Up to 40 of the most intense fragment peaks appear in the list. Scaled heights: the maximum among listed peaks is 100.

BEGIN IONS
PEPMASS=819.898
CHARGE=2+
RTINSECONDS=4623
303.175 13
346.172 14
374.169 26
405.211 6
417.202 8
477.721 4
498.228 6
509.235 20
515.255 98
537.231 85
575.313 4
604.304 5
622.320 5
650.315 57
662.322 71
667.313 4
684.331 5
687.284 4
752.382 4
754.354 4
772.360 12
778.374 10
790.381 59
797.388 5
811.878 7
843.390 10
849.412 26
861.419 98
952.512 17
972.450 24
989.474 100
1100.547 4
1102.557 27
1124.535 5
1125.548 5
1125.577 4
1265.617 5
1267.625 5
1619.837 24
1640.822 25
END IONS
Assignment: [Gln->pyro-Glu]-QYVYLQAQFPDQR 99%
Elemental formula: C76H107N19O22
Calculated monoisotopic mass: 1637.7838 Da
Bond coverage: 8 of 12
Protein match: NTR domain-containing protein (LOC116065087, A0A8D0A7E9)
Peak labels: y2 303.18 | a3 346.17 | b3 374.17 | internal YLQ 405.21 | y4-17 498.23 | a4 509.24 | y4 515.26 | b4 537.23 | a5 622.32 | b5 650.32 | y5 662.32 | b6 778.37 | y6 790.38 | b7 849.41 | y7 861.42 | y8-17 972.45 | y8 989.47 | y9 1102.56 | b9 1124.54 | b9 isotope 1125.55 | y10 1265.62

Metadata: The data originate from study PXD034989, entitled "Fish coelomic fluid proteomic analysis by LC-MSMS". Enzyme used for proteolysis: trypsin. For these measurements the instrument was timsTOF Pro.